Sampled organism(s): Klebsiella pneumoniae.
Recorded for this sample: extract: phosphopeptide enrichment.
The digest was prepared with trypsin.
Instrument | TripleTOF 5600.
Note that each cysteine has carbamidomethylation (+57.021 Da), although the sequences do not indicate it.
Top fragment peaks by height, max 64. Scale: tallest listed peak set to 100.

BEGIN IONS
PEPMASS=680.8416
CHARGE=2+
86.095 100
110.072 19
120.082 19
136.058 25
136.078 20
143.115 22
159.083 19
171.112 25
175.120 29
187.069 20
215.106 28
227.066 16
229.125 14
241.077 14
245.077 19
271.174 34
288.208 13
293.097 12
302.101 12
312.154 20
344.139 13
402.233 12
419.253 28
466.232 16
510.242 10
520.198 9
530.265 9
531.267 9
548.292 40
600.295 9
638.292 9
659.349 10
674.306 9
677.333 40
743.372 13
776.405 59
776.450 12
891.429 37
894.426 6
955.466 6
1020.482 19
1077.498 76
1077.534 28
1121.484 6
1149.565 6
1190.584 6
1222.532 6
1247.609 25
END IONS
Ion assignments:
  175.120 y1+ +R
  288.208 y2+ +L
  419.253 y3+ +M
  548.292 y4+ +E
  677.333 y5+ +E
  776.405 y6+ +V
  891.429 y7+ +D
  1020.482 y8+ +E
  1077.498 y9+ +G
  1190.584 y10+ +I
  1247.609 y11+ +G
  171.112 b2+ +LG
  271.174 y2-NH3+
  531.267 y4-NH3+
  215.106 int DV
  227.066 int ED-H2O
  245.077 int ED
  302.101 int GED
  86.095 immonium L/I
Putative peptide: LGIGEDVEEMLR
Assignment confidence: high, 99%
Modified residues: none; Chemical formula: C57H97N15O21S; Calculated mass: 1359.6704 Da; Mass error: -1.3 ppm; Intensity explained: 61%; Order not fixed by the main ion series: none